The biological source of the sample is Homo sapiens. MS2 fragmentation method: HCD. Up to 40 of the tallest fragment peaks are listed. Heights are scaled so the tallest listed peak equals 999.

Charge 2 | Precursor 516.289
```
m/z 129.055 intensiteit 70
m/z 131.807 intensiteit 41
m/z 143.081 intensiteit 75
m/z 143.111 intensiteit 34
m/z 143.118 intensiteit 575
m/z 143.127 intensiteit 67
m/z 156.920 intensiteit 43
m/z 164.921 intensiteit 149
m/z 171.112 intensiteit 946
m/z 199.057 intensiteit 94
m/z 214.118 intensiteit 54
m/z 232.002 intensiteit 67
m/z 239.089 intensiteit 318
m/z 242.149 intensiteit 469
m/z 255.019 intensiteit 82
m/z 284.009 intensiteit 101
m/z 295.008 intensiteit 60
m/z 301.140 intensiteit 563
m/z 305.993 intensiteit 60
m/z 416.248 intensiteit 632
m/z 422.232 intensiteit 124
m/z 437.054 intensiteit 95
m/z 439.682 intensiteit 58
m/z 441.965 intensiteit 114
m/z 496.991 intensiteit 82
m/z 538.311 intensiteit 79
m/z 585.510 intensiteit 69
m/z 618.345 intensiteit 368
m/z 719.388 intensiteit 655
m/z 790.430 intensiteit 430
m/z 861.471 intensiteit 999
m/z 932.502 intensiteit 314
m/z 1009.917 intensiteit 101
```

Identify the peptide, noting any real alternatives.
VAAATTTPTAK
Estimated confidence: secure, 99%
Other possibilities: -

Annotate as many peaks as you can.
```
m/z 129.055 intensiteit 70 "?"
m/z 131.807 intensiteit 41 "?"
m/z 143.081 intensiteit 75 "internal-AA"
m/z 143.111 intensiteit 34 "?"
m/z 143.118 intensiteit 575 "a2"
m/z 143.127 intensiteit 67 "?"
m/z 156.920 intensiteit 43 "?"
m/z 164.921 intensiteit 149 "?"
m/z 171.112 intensiteit 946 "b2"
m/z 199.057 intensiteit 94 "?"
m/z 214.118 intensiteit 54 "internal-AAA"
m/z 232.002 intensiteit 67 "?"
m/z 239.089 intensiteit 318 "?"
m/z 242.149 intensiteit 469 "b3"
m/z 255.019 intensiteit 82 "?"
m/z 284.009 intensiteit 101 "?"
m/z 295.008 intensiteit 60 "?"
m/z 301.140 intensiteit 563 "?"
m/z 305.993 intensiteit 60 "?"
m/z 416.248 intensiteit 632 "y4"
m/z 422.232 intensiteit 124 "y9-18^2+"
m/z 437.054 intensiteit 95 "?"
m/z 439.682 intensiteit 58 "?"
m/z 441.965 intensiteit 114 "?"
m/z 496.991 intensiteit 82 "?"
m/z 538.311 intensiteit 79 "?"
m/z 585.510 intensiteit 69 "?"
m/z 618.345 intensiteit 368 "y6"
m/z 719.388 intensiteit 655 "y7"
m/z 790.430 intensiteit 430 "y8"
m/z 861.471 intensiteit 999 "y9"
m/z 932.502 intensiteit 314 "y10"
m/z 1009.917 intensiteit 101 "?"
```

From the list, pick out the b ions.
b2 and b3.

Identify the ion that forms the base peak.
Identity of m/z 861.471: y9 - the last 9 residues (AATTTPTAK), charge 1+.

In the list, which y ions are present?
y4, y6, y7, y8, y9 and y10.